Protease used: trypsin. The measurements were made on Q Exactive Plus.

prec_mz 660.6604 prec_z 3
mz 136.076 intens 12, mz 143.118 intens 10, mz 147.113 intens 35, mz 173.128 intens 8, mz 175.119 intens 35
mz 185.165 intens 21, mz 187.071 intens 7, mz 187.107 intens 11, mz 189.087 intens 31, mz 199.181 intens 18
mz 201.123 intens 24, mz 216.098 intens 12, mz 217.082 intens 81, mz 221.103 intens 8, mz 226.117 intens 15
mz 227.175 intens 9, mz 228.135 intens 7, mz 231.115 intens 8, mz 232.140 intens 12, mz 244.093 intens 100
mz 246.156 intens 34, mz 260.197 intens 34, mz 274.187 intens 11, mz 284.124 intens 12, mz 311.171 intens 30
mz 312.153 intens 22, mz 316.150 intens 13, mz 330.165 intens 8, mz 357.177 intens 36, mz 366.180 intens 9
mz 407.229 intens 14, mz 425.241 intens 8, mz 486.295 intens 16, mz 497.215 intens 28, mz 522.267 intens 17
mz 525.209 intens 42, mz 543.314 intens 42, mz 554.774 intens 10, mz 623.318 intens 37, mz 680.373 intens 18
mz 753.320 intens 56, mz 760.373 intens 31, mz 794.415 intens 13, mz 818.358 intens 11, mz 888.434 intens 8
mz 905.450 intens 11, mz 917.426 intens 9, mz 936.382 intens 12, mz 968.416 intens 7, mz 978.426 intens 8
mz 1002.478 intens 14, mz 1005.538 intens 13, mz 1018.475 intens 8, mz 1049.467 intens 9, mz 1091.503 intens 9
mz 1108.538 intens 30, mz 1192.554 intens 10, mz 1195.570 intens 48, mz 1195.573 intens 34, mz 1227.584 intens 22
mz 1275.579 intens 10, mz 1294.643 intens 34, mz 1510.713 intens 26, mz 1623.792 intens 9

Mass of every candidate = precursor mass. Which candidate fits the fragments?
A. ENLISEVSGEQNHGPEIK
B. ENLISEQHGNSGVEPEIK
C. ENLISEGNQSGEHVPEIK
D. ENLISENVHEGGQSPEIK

Select A (ENLISEVSGEQNHGPEIK). b and y ions with a match: 15 for A, 9 for B, 9 for C and 9 for D.

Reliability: near certain, 99%
Labelled peaks:
244.093  b2
1195.570  y11
543.314  y5
357.177  b3
147.113  y1
260.197  y2
1294.643  y12
1108.538  y10
1510.713  y14
312.153  int(ISE-H2O)
680.373  y6
486.295  y4
316.150  int(SEV)
794.415  y7
284.124  int(GPE)
216.098  a2
905.450  y8-NH3
554.774  y10++
917.426  b17++
1091.503  y10-NH3
1623.792  y15
330.165  int(ISE)